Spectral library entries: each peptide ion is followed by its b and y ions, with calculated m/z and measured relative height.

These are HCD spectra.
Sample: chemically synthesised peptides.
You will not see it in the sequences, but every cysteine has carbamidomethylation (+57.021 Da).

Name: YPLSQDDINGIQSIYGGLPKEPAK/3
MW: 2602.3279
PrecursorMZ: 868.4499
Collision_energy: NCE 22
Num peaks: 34
147.113 13 y1
261.123 27 b2
315.203 54 y3
335.200 6 y6++
374.207 25 b3
420.253 11 y8++
448.764 15 y9++
461.239 15 b4
530.295 43 y10++
586.837 7 y11++
589.298 11 b5
630.353 12 y12++
669.393 62 y6
704.325 6 b6
779.435 7 y15++
819.352 12 b7
836.457 23 y16++
839.499 18 y8
892.999 16 y17++
896.520 77 y9
932.436 18 b8
950.512 13 y18++
1008.026 14 y19++
1046.479 7 b9
1059.583 100 y10
1072.055 19 y20++
1103.500 25 b10
1115.571 51 y21++
1145.073 23 b21++
1172.113 29 y22++
1216.584 33 b11
1259.699 17 y12
1344.643 10 b12
1387.758 11 y13

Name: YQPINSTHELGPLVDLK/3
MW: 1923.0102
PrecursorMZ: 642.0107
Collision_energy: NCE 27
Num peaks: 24
147.113 1 y1
260.197 7 y2
292.129 20 b2
342.718 1 y6++
371.229 1 y7++
375.224 2 y3
474.292 1 y4
502.266 1 b4
560.822 1 y10++
611.346 1 y11++
654.862 1 y12++
669.328 1 b12++
684.429 2 y6
711.883 7 y13++
741.451 3 y7
768.425 3 y14++
804.389 1 b7
816.951 100 y15++
854.535 2 y8
983.577 2 y9
1120.636 2 y10
1221.684 1 y11
1308.716 1 y12
1422.759 1 y13

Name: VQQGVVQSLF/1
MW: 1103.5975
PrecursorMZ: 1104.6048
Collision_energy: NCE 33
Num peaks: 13
166.086 7 y1
228.134 83 b2
279.170 5 y2
356.193 29 b3
413.214 73 b4
494.261 44 y4
512.283 100 b5
593.329 17 y5
611.351 28 b6
739.410 10 b7
826.442 6 b8
877.478 6 y8
939.526 3 b9

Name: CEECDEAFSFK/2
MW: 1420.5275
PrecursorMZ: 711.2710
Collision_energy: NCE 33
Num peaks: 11
147.113 100 y1
290.081 94 b2
294.181 55 y2
381.213 77 y3
419.123 45 b3
528.282 52 y4
599.319 45 y5
728.361 18 y6
843.388 45 y7
1003.419 48 y8
1132.462 67 y9

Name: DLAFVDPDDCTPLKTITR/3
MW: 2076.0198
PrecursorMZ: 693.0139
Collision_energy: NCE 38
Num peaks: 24
175.119 16 y1
229.118 100 b2
276.167 6 y2
300.155 59 b3
389.251 8 y3
414.769 7 y7++
447.224 7 b4
465.293 3 y8++
490.298 25 y4
545.308 7 y9++
602.821 16 y10++
618.393 14 y5
660.335 9 y11++
708.861 58 y12++
731.477 5 y6
766.375 12 y13++
815.909 2 y14++
828.530 89 y7
929.578 19 y8
1089.609 16 y9
1204.635 11 y10
1319.662 10 y11
1416.715 11 y12
1531.742 1 y13

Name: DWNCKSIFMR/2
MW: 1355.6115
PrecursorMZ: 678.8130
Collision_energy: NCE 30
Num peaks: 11
175.119 30 y1
302.114 33 b2
453.228 22 y3
471.238 17 y7++
528.260 39 y8++
566.312 8 y4
621.300 100 y9++
653.344 59 y5
781.439 37 y6
941.470 48 y7
1055.512 44 y8

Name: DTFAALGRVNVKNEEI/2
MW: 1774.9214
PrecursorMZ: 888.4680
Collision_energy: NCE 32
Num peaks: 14
217.082 33 b2
364.150 61 b3
435.187 88 b4
506.225 46 b5
632.325 49 y5
693.878 36 b13++
758.399 90 b14++
822.921 45 b15++
830.954 39 y15++
832.431 70 b8
1045.542 60 b10
1144.611 100 b11
1157.627 90 y10
1272.706 42 b12

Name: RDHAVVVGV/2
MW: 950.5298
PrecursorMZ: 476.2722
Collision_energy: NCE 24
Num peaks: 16
118.086 5 y1
175.108 27 y2
240.619 3 b4++
274.176 27 y3
290.154 24 b5++
339.688 100 b6++
373.245 7 y4
389.222 54 b7++
409.194 2 b3
417.733 41 b8++
472.313 1 y5
480.231 6 b4
579.300 35 b5
678.368 87 b6
777.437 32 b7
834.458 12 b8

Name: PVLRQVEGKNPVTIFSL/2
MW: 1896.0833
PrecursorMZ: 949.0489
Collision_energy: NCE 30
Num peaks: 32
197.128 25 b2
219.134 8 y2
310.213 5 b3
366.202 17 y3
466.314 13 b4
479.286 4 y4
504.303 14 b9++
561.325 30 b10++
580.334 9 y5
594.372 7 b5
609.851 18 b11++
652.366 2 y12++
659.385 52 b12++
679.403 3 y6
693.441 32 b6
709.909 60 b13++
766.451 100 b14++
776.455 32 y7
822.483 58 b7
839.986 50 b15++
850.988 4 y15++
879.505 13 b8
883.502 32 b16++
890.498 4 y8
1007.600 45 b9
1075.615 7 y10
1121.643 81 b10
1204.657 5 y11
1218.695 3 b11
1317.764 39 b12
1418.811 7 b13
1531.896 5 b14

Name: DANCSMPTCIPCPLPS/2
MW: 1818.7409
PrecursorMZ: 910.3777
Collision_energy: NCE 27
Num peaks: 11
203.103 100 y2
316.187 4 y3
413.239 11 y4
461.145 3 b4
548.177 4 b5
573.270 4 y5
670.323 48 y6
679.217 18 b6
783.407 4 y7
1141.538 40 y10
1150.433 13 b10